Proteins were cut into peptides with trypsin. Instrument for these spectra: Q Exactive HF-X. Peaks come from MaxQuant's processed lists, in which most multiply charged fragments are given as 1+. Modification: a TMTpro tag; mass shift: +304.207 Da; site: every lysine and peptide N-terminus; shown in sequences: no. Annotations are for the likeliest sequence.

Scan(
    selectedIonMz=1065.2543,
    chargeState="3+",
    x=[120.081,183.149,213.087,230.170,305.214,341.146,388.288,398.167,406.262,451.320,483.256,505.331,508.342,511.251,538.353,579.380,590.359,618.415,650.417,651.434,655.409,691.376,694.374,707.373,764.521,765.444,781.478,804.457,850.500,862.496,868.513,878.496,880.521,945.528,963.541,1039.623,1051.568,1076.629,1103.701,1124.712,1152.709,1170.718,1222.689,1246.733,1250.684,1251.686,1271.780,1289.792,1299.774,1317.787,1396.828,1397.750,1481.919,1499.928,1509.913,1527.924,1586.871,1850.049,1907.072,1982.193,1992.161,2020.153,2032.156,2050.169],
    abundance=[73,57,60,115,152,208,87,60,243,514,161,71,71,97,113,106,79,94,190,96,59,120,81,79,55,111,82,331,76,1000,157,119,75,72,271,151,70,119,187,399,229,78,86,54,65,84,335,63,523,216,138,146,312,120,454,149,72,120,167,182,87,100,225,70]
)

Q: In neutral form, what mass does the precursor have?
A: Take the m/z, subtract 1.00728, multiply what remains by 3, and you get 3192.741 Da.

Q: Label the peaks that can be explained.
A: {"immonium F": 120.08, "internal PD": 213.09, "cleaved tag": 305.21, "internal PAGD": 341.15, "internal PAGDG": 398.17, "a1": 406.26, "y1": 451.32, "internal PAGDGL": 511.25, "y2": 579.38, "b2": 590.36, "y3": 650.42, "y4": 765.44, "y5": 862.50, "y6-18": 945.53, "y6": 963.54, "b7-98": 1039.62, "y7": 1076.63, "b8-98": 1152.71, "a8": 1222.69, "y9": 1246.73, "b8": 1250.68, "b8 iso1": 1251.69, "b9-98": 1299.77, "b10-98": 1396.83, "b9": 1397.75, "b11-98": 1509.91, "y13": 1586.87, "b15-98": 1850.05, "b16-98": 1907.07, "b17-98": 2020.15}

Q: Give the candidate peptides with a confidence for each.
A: ERPIS[+79.9663]LGIFPLPAGDGLLTPDAQK (prob. 99%)

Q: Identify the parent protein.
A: C-Jun-amino-terminal kinase-interacting protein 4 (SPAG9, O60271), residues 199 to 222.

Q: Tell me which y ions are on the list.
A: y1, y2, y3, y4, y5, y6, y7, y9 and y13.